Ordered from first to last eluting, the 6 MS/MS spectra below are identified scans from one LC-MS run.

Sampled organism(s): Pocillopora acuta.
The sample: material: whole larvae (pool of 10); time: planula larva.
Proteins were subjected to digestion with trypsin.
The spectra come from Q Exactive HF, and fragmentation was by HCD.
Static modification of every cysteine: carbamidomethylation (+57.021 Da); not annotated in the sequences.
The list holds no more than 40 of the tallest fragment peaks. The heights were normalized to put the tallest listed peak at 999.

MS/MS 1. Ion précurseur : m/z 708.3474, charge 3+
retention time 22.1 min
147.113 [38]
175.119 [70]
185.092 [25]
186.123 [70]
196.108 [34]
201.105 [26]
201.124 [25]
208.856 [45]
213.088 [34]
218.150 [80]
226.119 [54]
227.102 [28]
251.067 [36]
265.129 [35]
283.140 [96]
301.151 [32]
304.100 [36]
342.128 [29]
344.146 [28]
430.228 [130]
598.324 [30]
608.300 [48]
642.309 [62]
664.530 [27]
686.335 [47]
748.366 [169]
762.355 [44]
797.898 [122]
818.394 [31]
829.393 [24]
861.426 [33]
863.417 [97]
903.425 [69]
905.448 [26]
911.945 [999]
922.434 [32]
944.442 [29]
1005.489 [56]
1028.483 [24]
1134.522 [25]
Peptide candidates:
1) DGKPMVGNYRPPCPLHER | 90%
Modifications: only the fixed ones
Ions assigned:
y1: 175.119
int GK: 186.123
b5++: 265.129
b3-H2O: 283.140
b3: 301.151
b11++: 608.300
y12++: 748.366
y13++: 797.898
y14++: 863.417
y15-NH3++: 903.425
y15++: 911.945
y8: 1005.489

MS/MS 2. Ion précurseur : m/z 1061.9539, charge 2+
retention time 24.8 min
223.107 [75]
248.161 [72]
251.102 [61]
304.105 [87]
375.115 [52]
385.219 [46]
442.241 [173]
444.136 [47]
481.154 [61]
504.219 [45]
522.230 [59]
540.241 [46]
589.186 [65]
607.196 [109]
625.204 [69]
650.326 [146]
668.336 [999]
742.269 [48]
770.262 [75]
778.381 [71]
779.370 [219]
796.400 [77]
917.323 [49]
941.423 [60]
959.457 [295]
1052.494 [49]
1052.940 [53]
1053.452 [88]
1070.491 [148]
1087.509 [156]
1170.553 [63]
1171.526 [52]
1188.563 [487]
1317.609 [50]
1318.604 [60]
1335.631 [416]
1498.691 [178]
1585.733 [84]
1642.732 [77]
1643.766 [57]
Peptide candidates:
1) YSDDGSYFTQYQPEGHTK | 99%
Modifications: none
Ions assigned:
a2: 223.107
y2: 248.161
b2: 251.102
int SDDG: 375.115
y3: 385.219
y4: 442.241
b4: 481.154
int PEGHT: 522.230
int YFTQ: 540.241
b6-H2O: 607.196
b6: 625.204
y6-H2O: 650.326
y6: 668.336
b7-H2O: 770.262
y7-H2O: 778.381
y7-NH3: 779.370
y7: 796.400
b8-H2O: 917.323
y8: 959.457
parent-H2O++: 1052.940
parent-NH3++: 1053.452
y9-NH3: 1070.491
y9: 1087.509
y10-H2O: 1170.553
y10-NH3: 1171.526
y10: 1188.563
y11-H2O: 1317.609
y11-NH3: 1318.604
y11: 1335.631
y12: 1498.691
y13: 1585.733
y14: 1642.732

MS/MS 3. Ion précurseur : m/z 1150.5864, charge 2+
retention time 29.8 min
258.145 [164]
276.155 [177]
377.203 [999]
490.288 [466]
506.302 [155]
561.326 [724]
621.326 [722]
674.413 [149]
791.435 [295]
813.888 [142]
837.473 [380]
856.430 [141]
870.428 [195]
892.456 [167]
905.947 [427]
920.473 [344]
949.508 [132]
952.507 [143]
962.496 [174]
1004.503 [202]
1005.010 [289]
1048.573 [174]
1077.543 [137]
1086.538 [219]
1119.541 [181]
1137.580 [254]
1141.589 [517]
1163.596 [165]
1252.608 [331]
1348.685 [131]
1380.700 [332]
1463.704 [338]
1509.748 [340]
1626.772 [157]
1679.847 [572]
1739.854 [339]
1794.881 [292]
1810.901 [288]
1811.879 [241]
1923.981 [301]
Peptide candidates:
1) KYTIDGLEKDNADYIAITEK | 99%
Modifications: none
Ions assigned:
y2-H2O: 258.145
y2: 276.155
y3: 377.203
y4: 490.288
b4: 506.302
y5: 561.326
b5: 621.326
y6: 674.413
b7: 791.435
b14++: 813.888
y7: 837.473
b15++: 870.428
b16++: 905.947
b8: 920.473
y8: 952.507
b17++: 962.496
b18-NH3++: 1004.503
y18++: 1005.010
b9: 1048.573
b19++: 1077.543
y19++: 1086.538
y10: 1137.580
parent-H2O++: 1141.589
b10: 1163.596
y11: 1252.608
b12: 1348.685
y12: 1380.700
b13: 1463.704
y13: 1509.748
b14: 1626.772
y15: 1679.847
b15: 1739.854
y16: 1794.881
b16: 1810.901
b17: 1923.981

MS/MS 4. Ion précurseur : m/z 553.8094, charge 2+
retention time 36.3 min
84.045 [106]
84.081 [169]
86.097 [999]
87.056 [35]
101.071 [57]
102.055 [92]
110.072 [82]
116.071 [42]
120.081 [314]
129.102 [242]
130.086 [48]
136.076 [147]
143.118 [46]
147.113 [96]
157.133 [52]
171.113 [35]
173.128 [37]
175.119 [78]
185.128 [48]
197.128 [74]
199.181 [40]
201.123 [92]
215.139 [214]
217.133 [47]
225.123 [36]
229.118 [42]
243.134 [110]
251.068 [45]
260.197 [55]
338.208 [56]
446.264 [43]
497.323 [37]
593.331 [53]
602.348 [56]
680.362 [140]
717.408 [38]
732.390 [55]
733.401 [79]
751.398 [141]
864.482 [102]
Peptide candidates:
1) ELLASFGELK | 99%
Modifications: none
Ions assigned:
imm(E-H2O): 84.045
imm(K-NH3): 84.081
imm(L/I): 86.097
a1: 102.055
imm(F): 120.081
y1-H2O: 129.102
y1-NH3: 130.086
y1: 147.113
int LA-CO: 157.133
int LA: 185.128
a2: 215.139
b2-H2O: 225.123
b2: 243.134
y2: 260.197
b3-H2O: 338.208
y4: 446.264
y5: 593.331
y6: 680.362
y7: 751.398
y8: 864.482

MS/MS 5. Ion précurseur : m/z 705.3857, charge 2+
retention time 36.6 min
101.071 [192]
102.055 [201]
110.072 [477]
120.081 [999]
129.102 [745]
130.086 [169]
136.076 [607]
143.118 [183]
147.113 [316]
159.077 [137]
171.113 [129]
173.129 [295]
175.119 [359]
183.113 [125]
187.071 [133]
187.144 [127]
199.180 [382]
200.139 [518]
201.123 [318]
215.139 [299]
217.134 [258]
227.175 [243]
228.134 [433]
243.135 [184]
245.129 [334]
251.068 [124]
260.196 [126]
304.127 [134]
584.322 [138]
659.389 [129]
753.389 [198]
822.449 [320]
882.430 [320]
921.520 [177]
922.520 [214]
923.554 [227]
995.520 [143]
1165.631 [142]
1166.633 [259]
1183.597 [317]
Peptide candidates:
1) LLSTIESYISQR | 90%
Modifications: none
Ions assigned:
imm(Q): 101.071
imm(E): 102.055
imm(Y): 136.076
y1: 175.119
a2: 199.180
b2: 227.175
y6: 753.389
y7: 882.430
y8: 995.520
y10: 1183.597

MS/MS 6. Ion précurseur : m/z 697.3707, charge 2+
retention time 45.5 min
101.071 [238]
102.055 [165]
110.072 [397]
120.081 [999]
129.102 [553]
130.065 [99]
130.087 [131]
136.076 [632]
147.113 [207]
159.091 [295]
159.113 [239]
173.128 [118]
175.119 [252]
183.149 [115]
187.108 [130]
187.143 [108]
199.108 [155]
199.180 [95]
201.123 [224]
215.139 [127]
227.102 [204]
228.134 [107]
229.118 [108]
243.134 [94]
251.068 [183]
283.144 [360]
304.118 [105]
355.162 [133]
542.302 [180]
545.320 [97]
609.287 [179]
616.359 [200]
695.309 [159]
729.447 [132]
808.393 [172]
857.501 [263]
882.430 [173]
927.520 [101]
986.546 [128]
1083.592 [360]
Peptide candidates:
1) YFPEQLAAWIR | 90%
Modifications: none
Ions assigned:
imm(Q): 101.071
imm(E): 102.055
imm(F): 120.081
imm(Y): 136.076
imm(W): 159.091
y1: 175.119
int PE-CO: 199.108
int PE: 227.102
a2: 283.144
int PEQ: 355.162
y9++: 542.302
y4: 545.320
y5: 616.359
y6: 729.447
y7: 857.501
y8: 986.546
y9: 1083.592